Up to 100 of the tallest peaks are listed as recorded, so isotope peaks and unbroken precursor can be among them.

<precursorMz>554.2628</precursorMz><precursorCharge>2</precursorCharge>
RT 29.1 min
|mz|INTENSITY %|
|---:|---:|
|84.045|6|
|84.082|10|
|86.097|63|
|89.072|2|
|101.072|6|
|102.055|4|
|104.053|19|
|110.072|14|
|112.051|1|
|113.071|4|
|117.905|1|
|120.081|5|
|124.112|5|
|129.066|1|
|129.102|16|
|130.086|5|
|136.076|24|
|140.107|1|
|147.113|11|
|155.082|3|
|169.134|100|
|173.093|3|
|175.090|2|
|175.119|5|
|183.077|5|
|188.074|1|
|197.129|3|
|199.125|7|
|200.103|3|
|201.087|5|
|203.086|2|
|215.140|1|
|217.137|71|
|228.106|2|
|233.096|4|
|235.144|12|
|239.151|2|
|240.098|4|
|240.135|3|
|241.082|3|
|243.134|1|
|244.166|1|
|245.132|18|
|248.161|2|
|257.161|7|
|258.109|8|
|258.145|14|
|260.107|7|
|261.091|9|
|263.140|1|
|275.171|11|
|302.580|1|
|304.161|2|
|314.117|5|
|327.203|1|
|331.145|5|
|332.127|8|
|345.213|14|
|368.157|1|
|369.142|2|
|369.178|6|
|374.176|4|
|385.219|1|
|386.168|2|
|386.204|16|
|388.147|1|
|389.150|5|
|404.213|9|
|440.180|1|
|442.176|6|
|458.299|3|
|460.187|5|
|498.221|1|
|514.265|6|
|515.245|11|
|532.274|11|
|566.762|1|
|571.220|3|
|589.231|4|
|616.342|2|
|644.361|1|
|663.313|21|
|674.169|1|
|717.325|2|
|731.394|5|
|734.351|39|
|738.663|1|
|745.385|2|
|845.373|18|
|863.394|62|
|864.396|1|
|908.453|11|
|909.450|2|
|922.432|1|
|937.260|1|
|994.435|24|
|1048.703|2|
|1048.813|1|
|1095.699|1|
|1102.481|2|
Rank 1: LMEAMQEQK
Estimated confidence: 0.99
Modifications: none
Chemical formula: C45H78N12O16S2
Calculated monoisotopic mass: 1106.5100 Da
Explained intensity: 64%
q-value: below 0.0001
Protein match: Cache domain protein (TPHV1_210084, A0A0B7GYV9)
Marked peaks: 217.137 [a2]; 86.097 [imm(L/I)]; 863.394 [y7]; 734.351 [y6]; 994.435 [y8]; 663.313 [y5]; 104.053 [imm(M)]; 245.132 [b2]; 386.204 [y3-H2O]; 129.102 [y1-H2O]; 258.145 [y2-NH3]; 515.245 [y4-NH3]; 275.171 [y2]; 147.113 [y1]; 532.274 [y4]; 84.082 [imm(K-NH3)]; 404.213 [y3]; 261.091 [int(ME)]; 332.127 [int(MEA)]; 258.109 [int(QE)]; 260.107 [int(MQ)]; 257.161 [y2-H2O]; 84.045 [imm(E-H2O)]; 514.265 [y4-H2O]; 101.072 [imm(Q)]; 460.187 [int(EAMQ)]; 331.145 [int(AMQ)]; 389.150 [int(MQE)]; 201.087 [int(EA)]; 130.086 [y1-NH3]; 183.077 [int(EA-H2O)]; 314.117 [int(MEA-H2O)]; 233.096 [int(ME-CO)]; 374.176 [b3]; 102.055 [imm(E)]; 240.098 [int(QE-H2O)]; 173.093 [int(EA-CO)]; 717.325 [y6-NH3]; 386.168 [int(QEQ)]; 175.090 [int(AM-CO)]; 203.086 [int(AM)]; 864.396 [y7 isotope]; 368.157 [int(QEQ-H2O)]

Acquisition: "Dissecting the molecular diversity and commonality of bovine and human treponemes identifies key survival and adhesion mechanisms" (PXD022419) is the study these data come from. Experimental condition: organism: Treponema phagedenis; material: cell pellet. Cleavage enzyme: trypsin. Measured on Q Exactive.